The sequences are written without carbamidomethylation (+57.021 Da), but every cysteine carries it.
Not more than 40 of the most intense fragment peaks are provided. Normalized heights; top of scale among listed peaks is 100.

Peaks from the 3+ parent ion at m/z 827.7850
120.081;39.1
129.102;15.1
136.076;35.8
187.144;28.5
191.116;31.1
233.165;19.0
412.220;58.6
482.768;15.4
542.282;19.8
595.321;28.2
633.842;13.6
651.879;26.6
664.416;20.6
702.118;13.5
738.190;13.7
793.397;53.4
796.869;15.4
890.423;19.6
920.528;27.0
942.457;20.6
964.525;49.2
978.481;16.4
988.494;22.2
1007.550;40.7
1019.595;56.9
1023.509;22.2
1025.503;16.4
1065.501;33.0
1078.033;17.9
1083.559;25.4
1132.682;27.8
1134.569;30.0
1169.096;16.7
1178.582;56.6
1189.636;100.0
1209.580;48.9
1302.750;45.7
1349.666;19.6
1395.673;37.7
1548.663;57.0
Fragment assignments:
| m/z | ion |
|---|---|
| 964.525 | y8 |
| 482.768 | y8++ |
| 1189.636 | y11 +PGA |
| 595.321 | y11++ |
| 1349.666 | y12 +C |
| 920.528 | b9 |
| 1019.595 | b10 +V |
| 1132.682 | b11 +I |
| 120.081 | imm. F |
Proposed sequence: K(+8)GTVLLADNVICPGAPDFLAHVR(+10)
Estimated confidence: weak
Observed mass: 2480.333 Da

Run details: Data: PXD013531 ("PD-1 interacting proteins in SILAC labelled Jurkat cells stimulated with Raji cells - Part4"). The sample comes from Homo sapiens. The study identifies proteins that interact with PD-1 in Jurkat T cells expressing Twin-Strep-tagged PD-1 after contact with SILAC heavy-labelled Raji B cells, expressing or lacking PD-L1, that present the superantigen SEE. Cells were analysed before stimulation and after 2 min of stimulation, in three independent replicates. Digested with trypsin. Mass spectrometer: Orbitrap Fusion Lumos. The software merged each recognised isotope cluster into one peak at charge 1.